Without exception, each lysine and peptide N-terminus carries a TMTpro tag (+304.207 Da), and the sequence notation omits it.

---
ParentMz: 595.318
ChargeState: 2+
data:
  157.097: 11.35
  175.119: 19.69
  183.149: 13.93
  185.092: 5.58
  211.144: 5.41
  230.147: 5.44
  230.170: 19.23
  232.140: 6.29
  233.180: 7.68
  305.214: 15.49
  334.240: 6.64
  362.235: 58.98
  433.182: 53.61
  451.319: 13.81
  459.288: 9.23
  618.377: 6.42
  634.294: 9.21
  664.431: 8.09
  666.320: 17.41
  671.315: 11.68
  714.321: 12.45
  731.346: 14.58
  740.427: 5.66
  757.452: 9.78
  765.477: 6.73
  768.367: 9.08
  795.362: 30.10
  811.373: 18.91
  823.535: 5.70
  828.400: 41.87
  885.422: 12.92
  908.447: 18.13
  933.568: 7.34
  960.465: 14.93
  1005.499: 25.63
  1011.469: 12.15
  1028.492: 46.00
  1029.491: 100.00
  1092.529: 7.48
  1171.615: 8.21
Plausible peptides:
1. GPPPSW[+31.9898]GR [0.90]
Chemical formula: C47[13C]7H81N13[15N]2O15; Theoretical neutral mass: 1188.6212 Da; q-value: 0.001; Precursor neutral mass: 1188.621 Da; Order not shown by the fragments: P4-S5
Fragment assignments:
362.235 → b1
433.182 → y3-NH3
828.400 → y7
175.119 → y1
811.373 → y7-NH3
305.214 → cleaved tag
731.346 → y6
714.321 → y6-NH3
459.288 → b2
634.294 → y5
334.240 → a1
232.140 → y2
740.427 → b5

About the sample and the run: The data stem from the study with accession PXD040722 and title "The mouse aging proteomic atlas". The sample comes from Mus musculus. Conditions of this sample: strain: C57BL/6J; genotype: wild type; mixed in run: ages 6, 15, 24 and 30 months. Enzyme used for proteolysis: trypsin. The experiment used Orbitrap Fusion Lumos as its mass spectrometer.